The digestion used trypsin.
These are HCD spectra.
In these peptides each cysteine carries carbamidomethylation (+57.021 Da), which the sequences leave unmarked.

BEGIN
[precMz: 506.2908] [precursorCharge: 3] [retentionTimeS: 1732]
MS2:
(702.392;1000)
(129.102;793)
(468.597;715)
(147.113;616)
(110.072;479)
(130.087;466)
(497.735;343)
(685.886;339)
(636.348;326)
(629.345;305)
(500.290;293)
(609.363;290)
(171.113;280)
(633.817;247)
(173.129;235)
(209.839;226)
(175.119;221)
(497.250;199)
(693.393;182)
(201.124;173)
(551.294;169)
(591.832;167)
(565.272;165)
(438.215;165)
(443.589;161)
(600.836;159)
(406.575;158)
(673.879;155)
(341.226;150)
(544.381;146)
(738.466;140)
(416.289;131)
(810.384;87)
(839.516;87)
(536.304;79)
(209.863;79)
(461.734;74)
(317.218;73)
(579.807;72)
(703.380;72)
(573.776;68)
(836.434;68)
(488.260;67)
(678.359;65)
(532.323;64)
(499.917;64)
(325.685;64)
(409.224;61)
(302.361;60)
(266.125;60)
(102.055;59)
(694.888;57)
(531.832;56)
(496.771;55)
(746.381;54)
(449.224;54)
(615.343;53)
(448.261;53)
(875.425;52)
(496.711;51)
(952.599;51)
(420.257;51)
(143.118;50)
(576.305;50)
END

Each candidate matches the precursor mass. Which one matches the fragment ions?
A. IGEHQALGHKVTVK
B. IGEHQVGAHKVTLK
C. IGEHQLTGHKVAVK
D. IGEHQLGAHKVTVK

Which one? C, IGEHQLTGHKVAVK. b and y ions matched: 9 for A, 9 for B, 20 for C and 12 for D.

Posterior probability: 99%
Peak identities:
ion	m/z
y_13(2+)	702.39
y_1-H2O	129.10
y_13(3+)	468.60
y_1	147.11
H immonium	110.07
y_1-NH3	130.09
b_13(2+)	685.89
b_12(2+)	636.35
precursor-H2O(3+)	500.29
y_11(2+)	609.36
b_2	171.11
y_13-H2O(2+)	693.39
b_10(2+)	551.29
b_11-H2O(2+)	591.83
b_5	565.27
b_11(2+)	600.84
y_11(3+)	406.58
y_12(2+)	673.88
y_6(2+)	341.23
y_5	544.38
y_7	738.47
y_4	416.29
y_8	839.52
y_3	317.22
b_8	836.43
b_6	678.36
y_10-NH3(2+)	532.32
int HQ	266.13
E immonium	102.06
y_10-H2O(2+)	531.83
y_9	952.60
y_8(2+)	420.26
a_2	143.12